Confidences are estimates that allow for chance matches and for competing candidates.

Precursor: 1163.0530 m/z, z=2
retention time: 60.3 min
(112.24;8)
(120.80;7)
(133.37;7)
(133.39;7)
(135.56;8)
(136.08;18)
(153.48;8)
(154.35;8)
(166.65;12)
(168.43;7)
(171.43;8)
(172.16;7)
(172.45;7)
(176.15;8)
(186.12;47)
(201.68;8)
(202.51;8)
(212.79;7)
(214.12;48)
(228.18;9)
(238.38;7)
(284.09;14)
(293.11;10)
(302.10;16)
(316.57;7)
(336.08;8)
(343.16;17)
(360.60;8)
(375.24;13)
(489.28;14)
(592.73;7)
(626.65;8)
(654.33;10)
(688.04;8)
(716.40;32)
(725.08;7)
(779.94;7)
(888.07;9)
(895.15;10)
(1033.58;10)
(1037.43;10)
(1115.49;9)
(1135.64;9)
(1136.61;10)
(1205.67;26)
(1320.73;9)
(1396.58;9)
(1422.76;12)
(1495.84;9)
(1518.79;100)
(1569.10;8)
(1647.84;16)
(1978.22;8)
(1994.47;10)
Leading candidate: NVQ[+0.9840]GDYEPTDATGFININSLR, 85%
Modifications: deamidation on Q3
Molecular formula: C100H153N27O37
Error: -0.3 ppm
Explained intensity: 51%
Cleavages seen: 9 of 20
Taxon: Homo sapiens
Order taken from the database: N1-V2, G4-Y6, P8-D10, A11-T12, G13-I15, N16-I17, S19-R21
Fragment annotation: 375.24 is y3+ | 489.28 is y4+ | 716.40 is y6+ | 1033.58 is y9+ | 1205.67 is y11+ | 1518.79 is y14+ | 1647.84 is y15+ | 214.12 is b2+ | 343.16 is b3+ | 186.12 is a2+ | 293.11 is internal YE | 302.10 is internal Q[+0.9840]GD | 136.08 is immonium Y

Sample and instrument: The biological source of the sample is Homo sapiens. Ion dissociation was performed by HCD.